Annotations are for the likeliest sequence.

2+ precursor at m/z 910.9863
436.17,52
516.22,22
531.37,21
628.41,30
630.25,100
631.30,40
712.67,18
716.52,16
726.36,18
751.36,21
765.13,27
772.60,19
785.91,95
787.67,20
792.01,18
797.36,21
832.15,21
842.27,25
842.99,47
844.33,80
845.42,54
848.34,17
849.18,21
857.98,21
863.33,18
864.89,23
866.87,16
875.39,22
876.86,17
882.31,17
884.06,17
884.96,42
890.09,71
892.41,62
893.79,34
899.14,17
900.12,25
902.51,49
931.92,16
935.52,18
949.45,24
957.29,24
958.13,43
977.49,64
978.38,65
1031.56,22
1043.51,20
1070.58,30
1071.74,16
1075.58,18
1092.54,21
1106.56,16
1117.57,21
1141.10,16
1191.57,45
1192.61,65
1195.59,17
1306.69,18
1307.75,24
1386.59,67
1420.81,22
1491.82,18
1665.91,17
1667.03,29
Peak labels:
  436.17 y3
  751.36 y6
  977.49 y8
  1092.54 y9
  1191.57 y10
  1306.69 y11
  630.25 b4
  844.33 b6
  1070.58 b8
  631.30 b4 isotope
  845.42 b6 isotope
  1071.74 b8 isotope
Candidates:
1. (+229.16)-TALDVDLISLDC(+57.02)TR: 0.99
Formula: C74[13C]4H134N19[15N]O27S
Calculated monoisotopic mass: 1819.9553 Da
Intensity explained: 27%
Backbone bonds with an ion: 6 of 13
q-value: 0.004
Protein's organism: Paratrimastix pyriformis
Neutral mass: 1819.958 Da
Termini: one end was not made by the enzyme
Order not shown by the fragments: T1-L3, S9-D11, C12-R14

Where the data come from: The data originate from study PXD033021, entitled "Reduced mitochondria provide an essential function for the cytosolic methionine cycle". The sample derives from Paratrimastix pyriformis. Conditions of this sample: material: cells; tmt channels: differential centrifugation subcellular fractions (LOPIT). The proteins were cleaved with trypsin. Instrument: Orbitrap Fusion; fragmentation: CID. Fragment masses are of low resolution, good to about 0.5 m/z.